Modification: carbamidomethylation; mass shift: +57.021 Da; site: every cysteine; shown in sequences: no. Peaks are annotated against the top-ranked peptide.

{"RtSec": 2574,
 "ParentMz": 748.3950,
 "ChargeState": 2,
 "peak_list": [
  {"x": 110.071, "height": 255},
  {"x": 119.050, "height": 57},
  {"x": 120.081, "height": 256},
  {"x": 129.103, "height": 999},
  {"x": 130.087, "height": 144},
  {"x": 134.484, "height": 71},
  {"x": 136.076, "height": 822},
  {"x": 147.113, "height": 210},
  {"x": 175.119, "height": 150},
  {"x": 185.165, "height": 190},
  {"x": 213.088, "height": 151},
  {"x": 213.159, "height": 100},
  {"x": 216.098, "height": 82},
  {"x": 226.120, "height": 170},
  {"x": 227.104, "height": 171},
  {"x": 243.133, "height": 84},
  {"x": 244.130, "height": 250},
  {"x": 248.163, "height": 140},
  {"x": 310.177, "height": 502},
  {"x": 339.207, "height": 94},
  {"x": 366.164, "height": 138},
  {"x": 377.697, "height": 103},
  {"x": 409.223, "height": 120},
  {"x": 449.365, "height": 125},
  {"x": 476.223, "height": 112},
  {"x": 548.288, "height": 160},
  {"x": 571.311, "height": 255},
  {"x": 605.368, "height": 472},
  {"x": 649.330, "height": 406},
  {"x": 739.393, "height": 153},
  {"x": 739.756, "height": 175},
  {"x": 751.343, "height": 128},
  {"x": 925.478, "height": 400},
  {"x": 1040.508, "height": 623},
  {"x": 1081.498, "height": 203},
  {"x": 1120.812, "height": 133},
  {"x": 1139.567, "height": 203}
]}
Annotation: {"147.113": "y1+ +K", "310.177": "y2+ +Y", "548.288": "y4+ +TH", "649.330": "y5+ +T", "925.478": "y7+ +YI", "1040.508": "y8+ +D", "1139.567": "y9+ +V", "244.130": "b2+ +KD", "571.311": "b5+ +LVD", "129.103": "y1-H2O+", "130.087": "y1-NH3+", "226.120": "b2-H2O+", "227.104": "b2-NH3+", "339.207": "b3-H2O+", "739.393": "prec-H2O++", "185.165": "internal LV-CO", "213.159": "internal LV", "110.071": "Imm-H", "136.076": "Imm-Y"}
Interpretation: KDLVDYITTHYK
Match probability: 0.99
Modified residues: none; Precursor mass error: +2.4 ppm; Explained intensity: 69%; Bonds covered: 8 of 11; Protein match: Mitochondrial-processing peptidase subunit beta (PMPCB, O75439); Location: 224-235; Precursor neutral mass: 1494.775 Da; Residues whose order the peaks leave open: K1-D2, Y6-I7, T9-H10

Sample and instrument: The origin of the sample is Homo sapiens. The digesting enzyme was trypsin. The data were collected using HCD fragmentation.